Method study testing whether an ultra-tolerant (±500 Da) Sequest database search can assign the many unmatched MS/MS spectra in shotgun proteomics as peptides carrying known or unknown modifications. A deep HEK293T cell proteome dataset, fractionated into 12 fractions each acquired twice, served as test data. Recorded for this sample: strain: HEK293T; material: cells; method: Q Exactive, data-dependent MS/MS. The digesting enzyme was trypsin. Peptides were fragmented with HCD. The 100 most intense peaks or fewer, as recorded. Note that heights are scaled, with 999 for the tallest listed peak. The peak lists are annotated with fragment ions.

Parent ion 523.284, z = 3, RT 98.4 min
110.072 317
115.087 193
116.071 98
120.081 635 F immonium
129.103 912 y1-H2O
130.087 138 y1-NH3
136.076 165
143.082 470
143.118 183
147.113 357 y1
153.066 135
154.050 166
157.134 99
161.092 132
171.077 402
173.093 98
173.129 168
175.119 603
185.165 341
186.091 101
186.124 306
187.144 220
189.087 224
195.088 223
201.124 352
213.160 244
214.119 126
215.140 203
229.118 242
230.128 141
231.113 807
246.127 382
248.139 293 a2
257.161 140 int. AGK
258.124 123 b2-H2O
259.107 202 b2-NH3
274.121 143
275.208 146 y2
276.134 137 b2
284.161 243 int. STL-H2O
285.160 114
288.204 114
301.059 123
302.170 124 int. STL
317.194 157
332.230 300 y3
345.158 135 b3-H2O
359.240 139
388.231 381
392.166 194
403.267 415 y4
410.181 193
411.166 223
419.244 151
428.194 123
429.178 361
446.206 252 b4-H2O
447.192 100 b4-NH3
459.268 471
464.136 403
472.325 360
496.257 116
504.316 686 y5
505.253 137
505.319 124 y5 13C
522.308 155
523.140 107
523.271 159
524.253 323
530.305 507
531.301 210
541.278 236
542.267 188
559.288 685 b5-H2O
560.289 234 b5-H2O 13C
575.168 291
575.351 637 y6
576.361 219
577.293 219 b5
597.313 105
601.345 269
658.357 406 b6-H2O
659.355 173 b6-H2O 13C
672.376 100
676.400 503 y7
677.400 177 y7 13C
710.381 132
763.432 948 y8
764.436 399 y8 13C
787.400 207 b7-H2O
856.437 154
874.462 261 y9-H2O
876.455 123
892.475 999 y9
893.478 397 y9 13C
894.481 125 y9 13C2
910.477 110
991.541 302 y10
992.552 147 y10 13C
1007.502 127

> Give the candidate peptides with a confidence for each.
#1 QFSTLVESTATAGKK	firm, 99%

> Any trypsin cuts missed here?
The peptide has 1, after K14.

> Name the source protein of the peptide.
TATA box-binding protein-associated factor RNA polymerase I subunit B (TAF1B, Q53T94), residues 456 to 470.

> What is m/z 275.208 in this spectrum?
For m/z 275.208, the assignment is y2: the last 2 residues (KK), charge 1+.